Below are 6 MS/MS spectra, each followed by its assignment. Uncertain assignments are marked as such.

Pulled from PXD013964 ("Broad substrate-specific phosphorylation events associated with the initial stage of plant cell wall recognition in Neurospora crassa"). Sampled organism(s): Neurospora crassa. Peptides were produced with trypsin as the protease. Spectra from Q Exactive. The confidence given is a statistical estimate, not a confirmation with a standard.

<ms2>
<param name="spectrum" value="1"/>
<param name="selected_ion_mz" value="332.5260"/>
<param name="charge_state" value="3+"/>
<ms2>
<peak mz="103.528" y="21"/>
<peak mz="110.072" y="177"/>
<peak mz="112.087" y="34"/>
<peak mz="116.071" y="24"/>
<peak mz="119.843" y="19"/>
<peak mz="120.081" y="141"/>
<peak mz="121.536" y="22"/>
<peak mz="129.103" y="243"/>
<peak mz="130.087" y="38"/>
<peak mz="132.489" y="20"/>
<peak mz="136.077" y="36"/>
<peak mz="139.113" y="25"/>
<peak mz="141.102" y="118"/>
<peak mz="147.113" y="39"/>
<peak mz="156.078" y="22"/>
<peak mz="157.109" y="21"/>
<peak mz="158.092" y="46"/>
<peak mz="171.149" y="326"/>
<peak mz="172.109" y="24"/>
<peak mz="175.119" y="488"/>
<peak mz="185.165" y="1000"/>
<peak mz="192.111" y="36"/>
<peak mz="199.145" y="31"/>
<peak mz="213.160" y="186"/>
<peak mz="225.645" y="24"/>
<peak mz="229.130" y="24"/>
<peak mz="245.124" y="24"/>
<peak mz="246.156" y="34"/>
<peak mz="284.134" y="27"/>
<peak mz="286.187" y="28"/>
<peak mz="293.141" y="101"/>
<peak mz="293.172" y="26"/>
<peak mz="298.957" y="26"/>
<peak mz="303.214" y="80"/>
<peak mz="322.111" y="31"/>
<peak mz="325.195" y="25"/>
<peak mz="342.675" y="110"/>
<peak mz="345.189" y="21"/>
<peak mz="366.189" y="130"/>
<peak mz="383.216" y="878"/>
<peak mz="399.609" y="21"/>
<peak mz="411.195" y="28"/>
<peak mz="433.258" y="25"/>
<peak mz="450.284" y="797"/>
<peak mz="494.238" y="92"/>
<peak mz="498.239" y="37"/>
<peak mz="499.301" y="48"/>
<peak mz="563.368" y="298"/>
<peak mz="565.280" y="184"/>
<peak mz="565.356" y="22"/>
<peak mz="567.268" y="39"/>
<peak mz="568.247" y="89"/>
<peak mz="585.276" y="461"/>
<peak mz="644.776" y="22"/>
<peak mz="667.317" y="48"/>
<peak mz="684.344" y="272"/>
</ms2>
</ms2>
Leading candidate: VLVVSDHGR(me), fair
Measured neutral mass: 994.556 Da
Peak identities:
- y2, 246.156
- y3, 383.216
- y3++, 192.111
- y4, 498.239
- y5, 585.276
- y5++, 293.141
- y6, 684.344
- y6++, 342.675
- b2, 213.160
- y1-NH3, 172.109
- y2-NH3, 229.130
- y3-NH3, 366.189
- y5-H2O, 567.268
- y5-NH3, 568.247
- y5-H2O++, 284.134
- y6-NH3, 667.317
- a2, 185.165
- int VV-CO, 171.149
- int VV, 199.145
- H immonium, 110.072

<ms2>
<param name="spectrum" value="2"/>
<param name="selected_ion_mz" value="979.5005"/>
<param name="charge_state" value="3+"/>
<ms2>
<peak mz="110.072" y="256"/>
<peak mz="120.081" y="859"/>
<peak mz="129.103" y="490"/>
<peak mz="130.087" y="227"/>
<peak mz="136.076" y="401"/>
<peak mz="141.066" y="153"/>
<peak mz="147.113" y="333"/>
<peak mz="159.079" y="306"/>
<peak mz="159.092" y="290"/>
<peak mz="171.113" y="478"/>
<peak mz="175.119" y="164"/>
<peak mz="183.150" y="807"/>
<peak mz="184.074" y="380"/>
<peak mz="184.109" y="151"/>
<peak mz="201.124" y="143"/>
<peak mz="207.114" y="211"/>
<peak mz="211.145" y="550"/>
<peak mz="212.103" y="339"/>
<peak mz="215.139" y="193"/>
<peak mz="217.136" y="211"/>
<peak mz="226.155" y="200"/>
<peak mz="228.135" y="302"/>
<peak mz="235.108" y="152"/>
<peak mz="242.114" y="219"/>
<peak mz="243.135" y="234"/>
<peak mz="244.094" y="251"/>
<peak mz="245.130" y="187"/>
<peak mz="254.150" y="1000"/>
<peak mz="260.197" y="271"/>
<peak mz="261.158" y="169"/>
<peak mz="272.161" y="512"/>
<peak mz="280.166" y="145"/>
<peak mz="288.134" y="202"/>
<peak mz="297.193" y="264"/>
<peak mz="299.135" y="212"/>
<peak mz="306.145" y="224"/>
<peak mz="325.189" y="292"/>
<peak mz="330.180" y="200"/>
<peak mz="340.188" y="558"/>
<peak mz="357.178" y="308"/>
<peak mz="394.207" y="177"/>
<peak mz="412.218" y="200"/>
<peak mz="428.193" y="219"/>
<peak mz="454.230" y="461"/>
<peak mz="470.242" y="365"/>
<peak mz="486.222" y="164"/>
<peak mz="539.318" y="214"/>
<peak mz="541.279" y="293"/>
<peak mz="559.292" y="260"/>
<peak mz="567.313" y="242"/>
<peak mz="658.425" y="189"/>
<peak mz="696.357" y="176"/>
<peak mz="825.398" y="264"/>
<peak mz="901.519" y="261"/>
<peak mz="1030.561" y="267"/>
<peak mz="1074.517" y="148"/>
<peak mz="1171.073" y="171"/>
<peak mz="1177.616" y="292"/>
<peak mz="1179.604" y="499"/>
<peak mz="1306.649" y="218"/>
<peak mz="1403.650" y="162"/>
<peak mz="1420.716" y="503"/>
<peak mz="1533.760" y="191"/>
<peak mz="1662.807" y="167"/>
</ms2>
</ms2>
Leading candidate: LGTASFPLENLEEINEFENERLELK selected as M+2, firm
Measured neutral mass: 2935.480 Da (M+2 peak)
Peak identities:
- y1, 147.113
- y2, 260.197
- y5, 658.425
- y7, 901.519
- y8, 1030.561
- y9, 1177.616
- y10, 1306.649
- y11, 1420.716
- y13, 1662.807
- y17++, 1074.517
- y19++, 1179.604
- b2, 171.113
- b3, 272.161
- y1-H2O, 129.103
- y1-NH3, 130.087
- y19-NH3++, 1171.073
- b3-H2O, 254.150
- b4-H2O, 325.189
- b5-H2O, 412.218
- b6-H2O, 559.292
- int ASF-H2O, 288.134
- int ASF, 306.145
- int PLE, 340.188
- int LEN, 357.178
- int PLEN, 454.230
- int ENLE, 486.222
- int PLENL, 567.313
- int PLENLE, 696.357
- F immonium, 120.081

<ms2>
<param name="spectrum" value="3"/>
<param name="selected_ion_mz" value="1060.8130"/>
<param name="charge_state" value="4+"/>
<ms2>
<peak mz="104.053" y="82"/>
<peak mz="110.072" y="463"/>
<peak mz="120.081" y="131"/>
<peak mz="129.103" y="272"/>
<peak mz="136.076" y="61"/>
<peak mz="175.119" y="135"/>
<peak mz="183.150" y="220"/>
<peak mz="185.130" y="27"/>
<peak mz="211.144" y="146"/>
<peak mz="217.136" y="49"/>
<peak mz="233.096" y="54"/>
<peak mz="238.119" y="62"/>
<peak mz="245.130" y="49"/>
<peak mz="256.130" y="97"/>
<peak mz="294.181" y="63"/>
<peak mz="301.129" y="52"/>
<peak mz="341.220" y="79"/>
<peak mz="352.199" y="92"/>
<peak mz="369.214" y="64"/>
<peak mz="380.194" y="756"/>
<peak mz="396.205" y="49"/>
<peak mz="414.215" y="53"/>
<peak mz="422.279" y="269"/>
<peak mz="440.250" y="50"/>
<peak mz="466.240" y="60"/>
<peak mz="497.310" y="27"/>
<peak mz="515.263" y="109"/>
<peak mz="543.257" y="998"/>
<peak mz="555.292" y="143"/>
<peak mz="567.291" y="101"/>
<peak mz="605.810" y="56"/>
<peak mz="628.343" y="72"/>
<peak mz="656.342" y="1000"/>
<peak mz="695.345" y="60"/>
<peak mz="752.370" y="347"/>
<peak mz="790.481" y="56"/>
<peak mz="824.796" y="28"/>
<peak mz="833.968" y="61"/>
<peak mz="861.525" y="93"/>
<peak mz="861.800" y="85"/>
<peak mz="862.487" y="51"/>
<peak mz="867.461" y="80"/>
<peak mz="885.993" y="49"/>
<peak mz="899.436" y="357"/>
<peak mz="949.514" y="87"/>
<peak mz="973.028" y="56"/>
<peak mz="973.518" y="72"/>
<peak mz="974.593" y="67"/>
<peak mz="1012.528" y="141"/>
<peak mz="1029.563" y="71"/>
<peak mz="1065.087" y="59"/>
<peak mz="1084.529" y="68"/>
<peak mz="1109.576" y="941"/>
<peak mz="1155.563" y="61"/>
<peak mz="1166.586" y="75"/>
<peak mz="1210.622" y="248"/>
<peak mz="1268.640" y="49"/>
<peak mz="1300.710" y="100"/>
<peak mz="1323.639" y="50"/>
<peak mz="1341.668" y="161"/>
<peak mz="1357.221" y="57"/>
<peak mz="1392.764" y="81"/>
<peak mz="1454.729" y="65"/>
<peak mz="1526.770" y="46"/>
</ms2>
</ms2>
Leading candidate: no peptide assigned
Measured neutral mass: 4239.223 Da

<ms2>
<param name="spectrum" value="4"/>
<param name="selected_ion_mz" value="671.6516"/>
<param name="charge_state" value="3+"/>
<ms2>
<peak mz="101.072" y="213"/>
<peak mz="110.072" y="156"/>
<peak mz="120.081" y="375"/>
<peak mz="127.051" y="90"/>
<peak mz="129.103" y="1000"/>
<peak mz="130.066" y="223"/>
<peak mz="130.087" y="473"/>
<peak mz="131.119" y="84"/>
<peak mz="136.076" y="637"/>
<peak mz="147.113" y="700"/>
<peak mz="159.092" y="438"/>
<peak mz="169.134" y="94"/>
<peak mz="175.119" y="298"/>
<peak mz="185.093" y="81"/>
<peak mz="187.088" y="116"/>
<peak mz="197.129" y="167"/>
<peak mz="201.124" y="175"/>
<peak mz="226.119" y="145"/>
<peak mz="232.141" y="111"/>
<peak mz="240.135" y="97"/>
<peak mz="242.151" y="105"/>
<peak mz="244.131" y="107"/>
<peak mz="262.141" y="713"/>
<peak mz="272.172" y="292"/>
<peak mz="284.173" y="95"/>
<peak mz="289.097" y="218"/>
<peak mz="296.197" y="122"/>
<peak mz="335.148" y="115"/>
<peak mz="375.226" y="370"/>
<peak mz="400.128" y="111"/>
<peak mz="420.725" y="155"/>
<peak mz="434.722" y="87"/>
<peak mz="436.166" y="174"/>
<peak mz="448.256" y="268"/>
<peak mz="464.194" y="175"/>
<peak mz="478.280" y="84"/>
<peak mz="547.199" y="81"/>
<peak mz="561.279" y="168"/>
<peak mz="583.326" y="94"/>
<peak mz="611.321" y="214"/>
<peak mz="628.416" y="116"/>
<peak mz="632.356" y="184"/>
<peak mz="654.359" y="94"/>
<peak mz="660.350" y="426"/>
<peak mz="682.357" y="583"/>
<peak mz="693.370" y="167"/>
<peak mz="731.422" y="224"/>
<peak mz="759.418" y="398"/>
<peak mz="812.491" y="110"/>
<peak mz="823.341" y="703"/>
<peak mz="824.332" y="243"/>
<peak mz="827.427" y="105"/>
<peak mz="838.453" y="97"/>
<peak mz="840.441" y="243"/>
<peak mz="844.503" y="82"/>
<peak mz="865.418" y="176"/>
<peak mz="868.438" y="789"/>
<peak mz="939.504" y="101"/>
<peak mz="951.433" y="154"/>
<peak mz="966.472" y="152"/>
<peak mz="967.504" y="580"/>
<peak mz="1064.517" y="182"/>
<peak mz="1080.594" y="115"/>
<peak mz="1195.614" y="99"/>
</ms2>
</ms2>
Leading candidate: GDIQC(cam)QFVLKPFDEC(cam)R selected as M+1, good
Measured neutral mass: 2011.933 Da (M+1 peak)
Peak identities:
- y1, 175.119
- y2, 335.148
- y3, 464.194
- y6, 823.341
- y7, 951.433
- y8, 1064.517
- Q immonium, 101.072
- F immonium, 120.081

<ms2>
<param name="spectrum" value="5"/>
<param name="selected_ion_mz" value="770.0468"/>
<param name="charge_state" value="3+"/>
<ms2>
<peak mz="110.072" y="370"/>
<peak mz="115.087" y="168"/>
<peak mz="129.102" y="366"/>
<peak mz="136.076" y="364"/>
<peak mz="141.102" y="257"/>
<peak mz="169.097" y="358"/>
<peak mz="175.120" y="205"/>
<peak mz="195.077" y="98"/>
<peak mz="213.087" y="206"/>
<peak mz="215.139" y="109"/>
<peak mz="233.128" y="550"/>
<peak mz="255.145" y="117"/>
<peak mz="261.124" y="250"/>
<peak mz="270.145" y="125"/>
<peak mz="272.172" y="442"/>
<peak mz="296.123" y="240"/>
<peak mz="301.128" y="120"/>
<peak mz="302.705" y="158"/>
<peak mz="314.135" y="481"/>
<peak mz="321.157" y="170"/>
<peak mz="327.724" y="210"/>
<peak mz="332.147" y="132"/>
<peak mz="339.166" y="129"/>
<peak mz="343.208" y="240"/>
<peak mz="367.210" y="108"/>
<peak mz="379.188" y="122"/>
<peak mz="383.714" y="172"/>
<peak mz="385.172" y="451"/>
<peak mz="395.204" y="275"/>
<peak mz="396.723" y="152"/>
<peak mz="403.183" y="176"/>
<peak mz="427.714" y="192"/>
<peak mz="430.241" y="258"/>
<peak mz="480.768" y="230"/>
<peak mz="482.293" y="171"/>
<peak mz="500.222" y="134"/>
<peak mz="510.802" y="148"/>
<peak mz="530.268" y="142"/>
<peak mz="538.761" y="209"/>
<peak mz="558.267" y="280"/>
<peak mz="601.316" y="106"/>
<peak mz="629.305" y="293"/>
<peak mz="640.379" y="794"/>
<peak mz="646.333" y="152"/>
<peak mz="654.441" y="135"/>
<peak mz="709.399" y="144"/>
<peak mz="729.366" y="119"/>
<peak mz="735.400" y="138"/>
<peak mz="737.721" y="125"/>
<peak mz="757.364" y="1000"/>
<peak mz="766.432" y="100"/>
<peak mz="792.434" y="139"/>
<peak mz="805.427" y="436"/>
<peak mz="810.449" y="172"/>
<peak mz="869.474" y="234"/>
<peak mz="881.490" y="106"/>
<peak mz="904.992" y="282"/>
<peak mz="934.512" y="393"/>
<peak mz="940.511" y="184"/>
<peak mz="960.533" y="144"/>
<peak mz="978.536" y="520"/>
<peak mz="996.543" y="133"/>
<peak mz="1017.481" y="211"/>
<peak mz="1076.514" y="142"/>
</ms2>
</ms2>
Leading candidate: TGVHYAQPYLTPATS(ph)PLSAPR selected as M+1, firm
Measured neutral mass: 2307.119 Da (M+1 peak)
Peak identities:
- y1, 175.120
- y2, 272.172
- y3, 343.208
- y4, 430.241
- y6, 640.379
- y10, 1076.514
- y10++, 538.761
- b4, 395.204
- b5, 558.267
- b6, 629.305
- b7, 757.364
- b7++, 379.188
- b8++, 427.714
- b9, 1017.481
- y2-NH3, 255.145
- y7-H3PO4, 709.399
- y8-H3PO4, 810.449
- y9-H3PO4, 881.490
- y10-H3PO4, 978.536
- a4, 367.210
- a7, 729.366
- int PA-CO, 141.102
- int PA, 169.097
- int LT, 215.139
- int PY-CO, 233.128
- int PY, 261.124
- int TPA, 270.145
- int HY, 301.128
- int HYAQ, 500.222
- H immonium, 110.072
- Y immonium, 136.076

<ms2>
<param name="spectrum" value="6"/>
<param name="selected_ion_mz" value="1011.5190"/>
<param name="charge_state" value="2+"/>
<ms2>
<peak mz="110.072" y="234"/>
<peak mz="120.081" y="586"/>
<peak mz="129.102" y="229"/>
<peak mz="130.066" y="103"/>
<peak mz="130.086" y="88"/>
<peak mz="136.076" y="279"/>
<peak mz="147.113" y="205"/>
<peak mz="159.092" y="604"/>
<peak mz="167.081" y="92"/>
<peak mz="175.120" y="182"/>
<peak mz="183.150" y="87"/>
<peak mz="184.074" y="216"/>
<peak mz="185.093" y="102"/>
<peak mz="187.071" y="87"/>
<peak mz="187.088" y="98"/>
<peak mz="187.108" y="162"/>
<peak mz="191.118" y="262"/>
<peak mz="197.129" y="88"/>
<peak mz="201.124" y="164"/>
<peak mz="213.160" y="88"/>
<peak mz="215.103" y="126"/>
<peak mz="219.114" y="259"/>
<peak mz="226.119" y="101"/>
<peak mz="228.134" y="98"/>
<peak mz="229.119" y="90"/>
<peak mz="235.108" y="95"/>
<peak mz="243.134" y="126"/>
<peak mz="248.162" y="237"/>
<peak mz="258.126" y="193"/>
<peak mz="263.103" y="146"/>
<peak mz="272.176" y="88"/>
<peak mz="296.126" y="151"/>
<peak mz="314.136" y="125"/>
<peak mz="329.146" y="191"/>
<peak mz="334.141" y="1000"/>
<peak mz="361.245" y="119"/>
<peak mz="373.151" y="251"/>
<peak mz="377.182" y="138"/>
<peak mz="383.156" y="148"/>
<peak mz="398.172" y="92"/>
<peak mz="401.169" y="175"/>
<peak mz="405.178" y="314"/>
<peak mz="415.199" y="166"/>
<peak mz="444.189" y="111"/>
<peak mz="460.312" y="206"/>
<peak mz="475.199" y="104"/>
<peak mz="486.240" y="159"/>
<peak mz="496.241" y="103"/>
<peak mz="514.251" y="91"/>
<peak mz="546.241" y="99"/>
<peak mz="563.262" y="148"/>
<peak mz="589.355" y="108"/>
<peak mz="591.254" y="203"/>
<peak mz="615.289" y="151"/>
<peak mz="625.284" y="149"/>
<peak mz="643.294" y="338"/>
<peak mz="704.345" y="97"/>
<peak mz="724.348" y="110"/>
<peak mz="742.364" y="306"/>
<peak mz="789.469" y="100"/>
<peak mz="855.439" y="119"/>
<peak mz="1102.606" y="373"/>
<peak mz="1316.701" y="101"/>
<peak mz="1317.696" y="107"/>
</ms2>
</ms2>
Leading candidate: AFDAWLDVPSESLEVITK selected as M+2, firm
Measured neutral mass: 2021.023 Da (M+2 peak)
Peak identities:
- y1, 147.113
- y2, 248.162
- y3, 361.245
- y4, 460.312
- y5, 589.355
- y7, 789.469
- y10, 1102.606
- y12, 1316.701
- b2, 219.114
- b3, 334.141
- b4, 405.178
- b5, 591.254
- b6, 704.345
- y1-H2O, 129.102
- y1-NH3, 130.086
- a2, 191.118
- a4, 377.182
- a5, 563.262
- int PS-H2O, 167.081
- int PS, 185.093
- int DA, 187.071
- int DV-CO, 187.108
- int VP, 197.129
- int SL, 201.124
- int VI, 213.160
- int DV, 215.103
- int LD, 229.119
- int FD-CO, 235.108
- int LE, 243.134
- int AW, 258.126
- int FD, 263.103
- int PSE-H2O, 296.126
- int PSE, 314.136
- int DAW, 373.151
- int PSES, 401.169
- int WLD, 415.199
- int DAWL, 486.240
- int PSESL, 514.251
- int PSESLE, 643.294
- F immonium, 120.081
- W immonium, 159.092
- y12 13C, 1317.696